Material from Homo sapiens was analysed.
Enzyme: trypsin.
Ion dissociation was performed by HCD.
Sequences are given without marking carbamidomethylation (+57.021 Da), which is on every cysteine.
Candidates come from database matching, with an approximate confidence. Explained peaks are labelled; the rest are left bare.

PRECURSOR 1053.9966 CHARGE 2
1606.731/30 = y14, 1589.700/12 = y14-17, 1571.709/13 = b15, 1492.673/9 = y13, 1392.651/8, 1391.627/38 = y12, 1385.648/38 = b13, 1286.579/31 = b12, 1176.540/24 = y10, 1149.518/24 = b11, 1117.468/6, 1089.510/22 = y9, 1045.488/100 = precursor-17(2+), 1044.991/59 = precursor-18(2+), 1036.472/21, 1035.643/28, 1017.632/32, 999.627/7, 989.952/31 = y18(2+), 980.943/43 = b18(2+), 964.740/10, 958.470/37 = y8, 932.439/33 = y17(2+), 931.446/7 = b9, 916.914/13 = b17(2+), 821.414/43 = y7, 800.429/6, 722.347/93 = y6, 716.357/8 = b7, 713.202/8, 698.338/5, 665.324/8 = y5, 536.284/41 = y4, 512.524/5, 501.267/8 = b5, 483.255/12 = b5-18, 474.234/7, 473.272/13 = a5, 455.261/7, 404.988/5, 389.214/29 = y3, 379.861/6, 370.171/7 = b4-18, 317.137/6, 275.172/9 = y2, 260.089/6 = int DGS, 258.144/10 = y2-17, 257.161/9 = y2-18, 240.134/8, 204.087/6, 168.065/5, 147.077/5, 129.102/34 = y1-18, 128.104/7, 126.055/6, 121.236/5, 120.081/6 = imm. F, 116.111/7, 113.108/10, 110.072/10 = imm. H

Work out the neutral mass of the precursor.
That works out to 2105.979 Da: (m/z − 1.00728) × 2.

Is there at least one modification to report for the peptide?
No reportable modification.

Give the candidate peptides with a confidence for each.
KDGSINTSQSMHVGEFNQK
Estimated confidence: confident, 99%

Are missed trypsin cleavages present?
1 found, after K1.